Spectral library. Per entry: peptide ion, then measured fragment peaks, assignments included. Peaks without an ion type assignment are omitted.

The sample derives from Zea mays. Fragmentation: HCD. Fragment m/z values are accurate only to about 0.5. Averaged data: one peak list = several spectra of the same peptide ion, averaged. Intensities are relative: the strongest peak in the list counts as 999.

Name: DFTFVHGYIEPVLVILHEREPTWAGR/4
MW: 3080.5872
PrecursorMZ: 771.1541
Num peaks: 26
175.08 68 y1
235.08 247 a2
551.42 81 y9++
559.90 82 y14+++
620.06 275 y10++
625.32 180 y16+++
676.57 302 y11++
687.41 113 y6
733.14 603 y12++
747.43 72 b6
782.71 742 y13++
804.45 75 b7
825.09 202 y21+++
839.25 998 y14++
888.83 271 y15++
937.30 999 y16++
940.55 112 y24+++
967.48 210 b8
968.51 85 b8 iso1
1001.83 187 y17++
1080.58 150 b9
1081.59 79 b9 iso1
1168.39 195 y20++
1209.59 325 b10
1210.62 196 b10 iso1
1405.72 102 b12
Estimated probability: 99%

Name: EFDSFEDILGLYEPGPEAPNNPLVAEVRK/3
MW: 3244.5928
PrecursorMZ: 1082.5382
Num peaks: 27
249.19 143 a2
259.20 105 b2-H2O
277.16 76 b2
374.23 111 b3-H2O
392.19 84 b3
402.40 93 y3
461.27 135 b4-H2O
479.32 91 b4
531.43 89 y4
602.44 195 y5
603.36 69 y5 iso1
608.36 85 b5-H2O
701.51 99 y6
767.65 105 y14++
844.78 999 y16++
899.91 78 y17-H2O++
911.67 195 y8
912.71 97 y8 iso1
1075.94 206 y20++
1076.63 103 p-H2O+++
1132.44 164 y21++
1236.78 387 y11
1237.80 255 y11 iso1
1307.84 111 y12
1308.80 76 y12 iso1
1688.04 258 y16
1689.00 198 y16 iso1
Estimated probability: 99%

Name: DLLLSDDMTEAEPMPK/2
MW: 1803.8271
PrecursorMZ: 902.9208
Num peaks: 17
201.11 755 a2
226.16 169 y2-H2O
229.17 999 b2
244.17 631 y2
342.23 591 b3
472.36 708 y4
473.38 150 y4 iso1
583.44 221 y5-H2O
672.43 178 y6
755.48 273 b7-NH3
801.48 181 y7
1033.57 195 y9
1148.60 154 y10
1263.67 215 y11
1350.66 624 y12
1351.62 289 y12 iso1
1463.78 224 y13
Estimated probability: 99%